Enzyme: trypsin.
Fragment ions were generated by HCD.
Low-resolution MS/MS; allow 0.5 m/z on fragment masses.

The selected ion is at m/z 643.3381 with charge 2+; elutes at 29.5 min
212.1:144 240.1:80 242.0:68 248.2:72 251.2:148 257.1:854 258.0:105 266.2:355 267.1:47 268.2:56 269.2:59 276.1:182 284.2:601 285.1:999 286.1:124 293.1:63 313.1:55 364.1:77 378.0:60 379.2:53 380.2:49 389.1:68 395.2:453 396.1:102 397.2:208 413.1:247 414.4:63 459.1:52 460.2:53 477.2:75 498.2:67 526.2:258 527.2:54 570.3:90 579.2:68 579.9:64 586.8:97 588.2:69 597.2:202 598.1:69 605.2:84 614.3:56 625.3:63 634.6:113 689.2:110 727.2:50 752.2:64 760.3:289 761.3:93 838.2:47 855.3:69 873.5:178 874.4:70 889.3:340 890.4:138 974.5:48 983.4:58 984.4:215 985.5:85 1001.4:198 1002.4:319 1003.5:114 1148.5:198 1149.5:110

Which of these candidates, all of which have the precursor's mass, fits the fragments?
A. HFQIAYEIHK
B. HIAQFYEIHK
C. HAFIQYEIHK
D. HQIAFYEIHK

A

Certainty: firm, 99%
Annotation: a2 at 257.1 | y2-18 at 266.2 | y2 at 284.2 | b2 at 285.1 | b3-18 at 395.2 | y3 at 397.2 | b3 at 413.1 | a4 at 498.2 | y4 or b4 at 526.2 | b9^2 at 570.3 | b5-18 at 579.2 | b5 at 597.2 | b5 iso1 at 598.1 | y5 at 689.2 | y6 or b6 at 760.3 | y7-18 at 855.3 | y7 at 873.5 | y7 iso1 at 874.4 | b7 at 889.3 | b7 iso1 at 890.4 | a8 at 974.5 | y8-18 at 983.4 | b8-18 or y8-17 at 984.4 | y8 at 1001.4 | b8 at 1002.4 | b8 iso1 at 1003.5 | y9 at 1148.5 | y9 iso1 at 1149.5